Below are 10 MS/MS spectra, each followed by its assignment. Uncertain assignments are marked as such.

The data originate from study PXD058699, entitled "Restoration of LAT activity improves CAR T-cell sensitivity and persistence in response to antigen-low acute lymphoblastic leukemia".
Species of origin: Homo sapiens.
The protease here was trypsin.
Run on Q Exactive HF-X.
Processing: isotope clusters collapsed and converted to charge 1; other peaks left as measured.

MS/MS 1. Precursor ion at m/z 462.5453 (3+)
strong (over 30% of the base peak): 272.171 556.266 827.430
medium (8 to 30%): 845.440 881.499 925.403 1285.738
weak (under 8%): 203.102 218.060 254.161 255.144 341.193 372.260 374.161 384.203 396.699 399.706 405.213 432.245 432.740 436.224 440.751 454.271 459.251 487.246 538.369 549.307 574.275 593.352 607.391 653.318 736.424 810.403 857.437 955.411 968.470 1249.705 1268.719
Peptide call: LSTEADTDT[+79.9663]PKK
Est. probability: 45%
Not ruled out: LSTEADT[+79.9663]DTPKK (prob. 15%); something else (prob. 40%)
Positional isomers that this scan does not fully resolve.
Annotation, assuming the first: 372.260 [y3], 955.411 [y8], 857.437 [y8-H3PO4]

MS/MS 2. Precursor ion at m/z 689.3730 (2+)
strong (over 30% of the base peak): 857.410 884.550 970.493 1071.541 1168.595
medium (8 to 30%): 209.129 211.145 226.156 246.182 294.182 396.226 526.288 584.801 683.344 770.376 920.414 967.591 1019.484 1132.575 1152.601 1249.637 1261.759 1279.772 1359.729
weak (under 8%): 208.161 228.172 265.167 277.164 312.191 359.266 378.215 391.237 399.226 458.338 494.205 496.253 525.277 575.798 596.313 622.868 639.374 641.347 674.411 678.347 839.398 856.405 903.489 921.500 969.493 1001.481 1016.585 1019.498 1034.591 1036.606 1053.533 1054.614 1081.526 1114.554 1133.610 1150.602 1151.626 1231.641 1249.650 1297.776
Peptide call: KPST[+79.9663]PLSEVIVK
Est. probability: 80%
Not ruled out: KPS[+79.9663]TPLSEVIVK (prob. 15%)
Positional isomers that this scan does not fully resolve.
Annotation, assuming the first: 246.182 [y2], 359.266 [y3], 458.338 [y4], 674.411 [y6], 884.550 [y8], 1152.601 [y10], 1249.650 [y11], 226.156 [b2], 494.205 [b4], 920.414 [b8], 1019.484 [b9], 1132.575 [b10], 1231.641 [b11], 228.172 [y2-H2O], 967.591 [y9-H3PO4], 1054.614 [y10-H3PO4], 209.129 [b2-NH3], 396.226 [b4-H3PO4], 921.500 [b9-H3PO4], 1001.481 [b9-H2O], 1034.591 [b10-H3PO4], 1114.554 [b10-H2O], 526.288 [int. PLSEV], 639.374 [int. PLSEVI]

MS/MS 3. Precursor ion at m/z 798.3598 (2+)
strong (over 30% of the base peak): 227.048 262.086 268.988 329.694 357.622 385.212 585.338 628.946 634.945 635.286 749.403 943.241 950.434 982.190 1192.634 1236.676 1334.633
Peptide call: TC[+57.0215]PSLSPTS[+79.9663]PLNNK
Est. probability: 45%
Not ruled out: TC[+57.0215]PSLSPT[+79.9663]SPLNNK (prob. 5%); TC[+57.0215]PSLS[+79.9663]PTSPLNNK (prob. 5%); something else (prob. 45%)
Positional isomers that this scan does not fully resolve.
Annotation, assuming the first: 585.338 [y5], 950.434 [y8], 1334.633 [y12], 262.086 [b2], 1236.676 [y12-H3PO4]

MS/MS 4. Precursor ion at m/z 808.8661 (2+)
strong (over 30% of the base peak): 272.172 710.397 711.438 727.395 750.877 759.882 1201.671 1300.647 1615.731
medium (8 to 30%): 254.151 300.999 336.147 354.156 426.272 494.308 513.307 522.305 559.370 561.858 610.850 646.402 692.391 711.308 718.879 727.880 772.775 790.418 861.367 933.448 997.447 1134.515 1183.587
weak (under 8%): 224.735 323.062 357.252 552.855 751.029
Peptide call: ASLLHSM[+15.9949]PTHSS[+79.9663]PR
Est. probability: 80%
Not ruled out: something else (prob. 20%)
Annotation: 272.172 [y2], 861.367 [y7], 522.305 [b5], 997.447 [y9-H3PO4], 1134.515 [y10-H3PO4], 254.151 [b3-H2O], 494.308 [a5], 759.882 [prec-H3PO4++]

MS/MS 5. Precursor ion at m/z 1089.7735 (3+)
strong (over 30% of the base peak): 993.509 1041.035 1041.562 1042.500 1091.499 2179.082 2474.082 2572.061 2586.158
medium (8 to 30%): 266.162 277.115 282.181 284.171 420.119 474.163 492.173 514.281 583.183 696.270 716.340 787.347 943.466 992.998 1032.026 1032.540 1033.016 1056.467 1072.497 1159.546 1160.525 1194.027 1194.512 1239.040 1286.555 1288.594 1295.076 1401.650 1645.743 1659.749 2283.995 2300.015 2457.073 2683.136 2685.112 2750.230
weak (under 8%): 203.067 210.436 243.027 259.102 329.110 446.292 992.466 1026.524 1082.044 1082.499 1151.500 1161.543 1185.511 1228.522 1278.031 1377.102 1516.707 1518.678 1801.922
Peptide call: DSGC[+57.0215]YISSGNS[+79.9663]DNGKEDLESENLSDMVHK
Est. probability: 50%
Not ruled out: DSGC[+57.0215]YISS[+79.9663]GNSDNGKEDLESENLSDMVHK (prob. 45%)
Positional isomers that this scan does not fully resolve.
Annotation, assuming the first: 284.171 [y2], 514.281 [y4], 716.340 [y6], 943.466 [y8], 1072.497 [y9], 1159.546 [y10], 1288.594 [y11], 1401.650 [y12], 1516.707 [y13], 1645.743 [y14], 2572.061 [y23], 2685.112 [y24], 203.067 [b2], 420.119 [b4], 583.183 [b5], 696.270 [b6], 266.162 [y2-H2O], 2300.015 [y21-H3PO4], 1194.027 [y22-H3PO4++], 2474.082 [y23-H3PO4], 1278.031 [y23-NH3++], 2750.230 [y25-H3PO4], 259.102 [int. SGN]

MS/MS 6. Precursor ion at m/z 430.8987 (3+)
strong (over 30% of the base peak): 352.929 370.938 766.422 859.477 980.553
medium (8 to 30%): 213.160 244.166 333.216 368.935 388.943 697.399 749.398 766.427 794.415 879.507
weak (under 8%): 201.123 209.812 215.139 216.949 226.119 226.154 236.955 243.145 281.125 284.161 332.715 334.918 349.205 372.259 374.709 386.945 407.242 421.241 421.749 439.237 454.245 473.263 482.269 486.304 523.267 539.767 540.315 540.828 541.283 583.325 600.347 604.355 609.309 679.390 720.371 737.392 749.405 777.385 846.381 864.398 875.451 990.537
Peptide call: LVTIS[+79.9663]PNNKPK
Est. probability: 99%
Calculated monoisotopic mass: 1289.6745 Da
Backbone bonds with an ion: 7 of 10
Annotation: 244.166 [y2], 372.259 [y3], 486.304 [y4], 600.347 [y5], 697.399 [y6], 349.205 [y6++], 864.398 [y7], 539.767 [y9++], 213.160 [b2], 226.154 [y2-H2O], 583.325 [y5-NH3], 766.422 [y7-H3PO4], 846.381 [y7-H2O], 879.507 [y8-H3PO4], 980.553 [y9-H3PO4], 540.315 [y10-H3PO4++], 454.245 [int. PNNK]

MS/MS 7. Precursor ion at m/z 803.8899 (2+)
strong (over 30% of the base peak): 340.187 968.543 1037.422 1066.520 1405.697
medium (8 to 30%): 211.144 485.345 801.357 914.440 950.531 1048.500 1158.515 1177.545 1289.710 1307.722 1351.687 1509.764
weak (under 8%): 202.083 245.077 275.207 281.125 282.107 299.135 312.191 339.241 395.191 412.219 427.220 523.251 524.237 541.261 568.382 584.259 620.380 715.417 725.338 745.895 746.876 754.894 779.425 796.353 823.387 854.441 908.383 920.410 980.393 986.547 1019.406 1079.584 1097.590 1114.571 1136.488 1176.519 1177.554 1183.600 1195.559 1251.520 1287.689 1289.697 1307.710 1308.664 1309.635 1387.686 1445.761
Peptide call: NSPLEPDTST[+79.9663]PLKK
Est. probability: 80%
Not ruled out: NSPLEPDTS[+79.9663]TPLKK (prob. 10%); NSPLEPDT[+79.9663]STPLKK (prob. 5%)
Positional isomers that this scan does not fully resolve.
Annotation, assuming the first: 275.207 [y2], 485.345 [y4], 854.441 [y7], 1066.520 [y9], 1195.559 [y10], 1405.697 [y12], 746.876 [y13++], 202.083 [b2], 299.135 [b3], 412.219 [b4], 541.261 [b5], 568.382 [y5-H3PO4], 968.543 [y9-H3PO4], 1048.500 [y9-H2O], 1097.590 [y10-H3PO4], 1177.554 [y10-H2O], 1307.722 [y12-H3PO4], 1387.686 [y12-H2O], 281.125 [b3-H2O], 282.107 [b3-NH3], 395.191 [b4-NH3], 523.251 [b5-H2O], 524.237 [b5-NH3], 754.894 [prec-H3PO4++], 211.144 [int. PL], 339.241 [int. PLK], 340.187 [int. PLE], 427.220 [int. SPLE]

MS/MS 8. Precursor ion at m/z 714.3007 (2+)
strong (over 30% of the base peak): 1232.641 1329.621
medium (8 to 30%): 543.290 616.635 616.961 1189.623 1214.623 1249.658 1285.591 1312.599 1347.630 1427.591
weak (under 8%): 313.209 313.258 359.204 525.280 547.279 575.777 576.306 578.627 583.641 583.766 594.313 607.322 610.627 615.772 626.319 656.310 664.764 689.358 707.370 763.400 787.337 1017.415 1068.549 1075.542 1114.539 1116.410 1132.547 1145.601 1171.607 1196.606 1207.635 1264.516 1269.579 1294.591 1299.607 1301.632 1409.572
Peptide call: RRHS[+79.9663]TS[+79.9663]PSPSR
Est. probability: 35%
Not ruled out: RRHST[+79.9663]S[+79.9663]PSPSR (prob. 25%); RRHSTS[+79.9663]PS[+79.9663]PSR (prob. 15%); RRHS[+79.9663]TSPS[+79.9663]PSR (prob. 5%); something else (prob. 20%)
Positional isomers that this scan does not fully resolve.
Annotation, assuming the first: 359.204 [y3], 543.290 [y5], 313.209 [b2], 525.280 [y5-H2O], 1017.415 [y9-H3PO4], 787.337 [b6-H3PO4], 1427.591 [prec]

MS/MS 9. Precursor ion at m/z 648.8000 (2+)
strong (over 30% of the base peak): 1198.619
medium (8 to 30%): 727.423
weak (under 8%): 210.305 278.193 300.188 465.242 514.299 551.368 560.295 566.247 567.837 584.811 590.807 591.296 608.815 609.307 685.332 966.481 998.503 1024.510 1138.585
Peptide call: SIS[+79.9663]SDGRPLER
Est. probability: 50%
Not ruled out: S[+79.9663]ISSDGRPLER (prob. 35%); something else (prob. 15%)
Positional isomers that this scan does not fully resolve.
Annotation, assuming the first: 514.299 [y4], 727.423 [y6], 465.242 [y8++], 998.503 [y9-H3PO4], 685.332 [b7-H3PO4], 1024.510 [b10-H3PO4]

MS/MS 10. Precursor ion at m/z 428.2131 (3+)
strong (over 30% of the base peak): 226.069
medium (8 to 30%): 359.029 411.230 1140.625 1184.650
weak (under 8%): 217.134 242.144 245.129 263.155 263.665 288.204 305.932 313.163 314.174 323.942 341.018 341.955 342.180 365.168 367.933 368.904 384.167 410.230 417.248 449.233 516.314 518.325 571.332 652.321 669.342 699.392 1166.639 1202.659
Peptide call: RRTS[+79.9663]ADVEIR
Est. probability: 65%
Not ruled out: RRT[+79.9663]SADVEIR (prob. 25%)
Positional isomers that this scan does not fully resolve.
Annotation, assuming the first: 288.204 [y2], 417.248 [y3], 516.314 [y4], 384.167 [b6++], 242.144 [b4-H3PO4++], 669.342 [b6-H3PO4], 449.233 [b8-H3PO4++]